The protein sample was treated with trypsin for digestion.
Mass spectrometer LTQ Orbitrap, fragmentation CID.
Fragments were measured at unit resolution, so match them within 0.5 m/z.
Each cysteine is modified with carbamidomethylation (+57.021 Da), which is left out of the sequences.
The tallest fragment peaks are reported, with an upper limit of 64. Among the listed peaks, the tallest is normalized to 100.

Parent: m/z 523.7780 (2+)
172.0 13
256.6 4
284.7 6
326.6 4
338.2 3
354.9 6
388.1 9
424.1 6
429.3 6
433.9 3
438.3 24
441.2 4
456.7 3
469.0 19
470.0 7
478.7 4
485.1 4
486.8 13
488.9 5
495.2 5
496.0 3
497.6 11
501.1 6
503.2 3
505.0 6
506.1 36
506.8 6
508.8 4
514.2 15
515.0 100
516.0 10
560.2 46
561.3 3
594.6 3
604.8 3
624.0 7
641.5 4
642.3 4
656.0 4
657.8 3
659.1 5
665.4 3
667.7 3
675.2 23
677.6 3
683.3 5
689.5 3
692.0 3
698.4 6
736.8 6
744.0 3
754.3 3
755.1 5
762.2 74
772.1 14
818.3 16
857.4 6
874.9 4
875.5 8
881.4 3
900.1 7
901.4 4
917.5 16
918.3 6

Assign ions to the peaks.
ion	m/z
y3 +LKK	388.1
y4 +D	503.2
y5 +G	560.2
y6 +D	675.2
y7 +S	762.2
y8 +L	875.5
y8 2+	438.3
b2 +GN	172.0
b7	659.1
b8 +L	772.1
y8-H2O	857.4
b4-NH3	354.9
b5-H2O	469.0
b8-H2O	754.3
b8-NH3	755.1
p-H2O 2+	515.0
y5 iso1	561.3

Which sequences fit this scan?
GNLSDGDLKK (confidence 0.99)